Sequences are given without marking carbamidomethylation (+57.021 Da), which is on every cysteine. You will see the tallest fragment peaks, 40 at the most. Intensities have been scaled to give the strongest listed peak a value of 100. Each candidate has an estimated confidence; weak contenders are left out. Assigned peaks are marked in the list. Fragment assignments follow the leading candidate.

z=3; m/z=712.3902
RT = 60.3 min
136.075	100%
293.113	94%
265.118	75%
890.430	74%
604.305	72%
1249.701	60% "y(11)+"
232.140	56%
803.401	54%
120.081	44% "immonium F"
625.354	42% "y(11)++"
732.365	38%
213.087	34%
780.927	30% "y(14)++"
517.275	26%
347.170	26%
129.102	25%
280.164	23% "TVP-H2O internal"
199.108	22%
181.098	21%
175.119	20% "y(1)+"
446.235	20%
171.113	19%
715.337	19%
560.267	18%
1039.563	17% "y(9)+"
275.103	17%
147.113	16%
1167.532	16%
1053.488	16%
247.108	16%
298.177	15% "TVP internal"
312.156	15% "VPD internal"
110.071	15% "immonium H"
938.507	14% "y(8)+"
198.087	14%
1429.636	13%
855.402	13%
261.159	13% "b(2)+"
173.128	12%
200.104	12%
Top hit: IFNTVPDVPLTNAQLHLSR
Posterior probability: 90%
Modifications: none; Formula: C96H155N27O28; Monoisotopic mass: 2134.1535 Da; Explained intensity: 25%; Backbone bonds with an ion: 6 of 18; Protein's organism: Mus musculus; Precursor neutral mass: 2134.149 Da; Residues the ladder does not order: I1-F2, N3-V5, P6-V8, P9-L10, N12-S18

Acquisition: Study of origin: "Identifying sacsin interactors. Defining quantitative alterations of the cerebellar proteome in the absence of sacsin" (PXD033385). The study covers Homo sapiens and Mus musculus. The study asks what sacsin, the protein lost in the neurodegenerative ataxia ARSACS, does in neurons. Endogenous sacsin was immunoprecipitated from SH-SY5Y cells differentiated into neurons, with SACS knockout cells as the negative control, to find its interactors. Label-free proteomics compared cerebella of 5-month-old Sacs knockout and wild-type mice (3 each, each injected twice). Conditions of this sample: strain: C57BL/6; material: cerebellum; genotype: Sacs knockout; extract: whole tissue lysate (8 M urea); method: Orbitrap Exploris 480. Digestion enzyme: trypsin. The fragments were produced by HCD.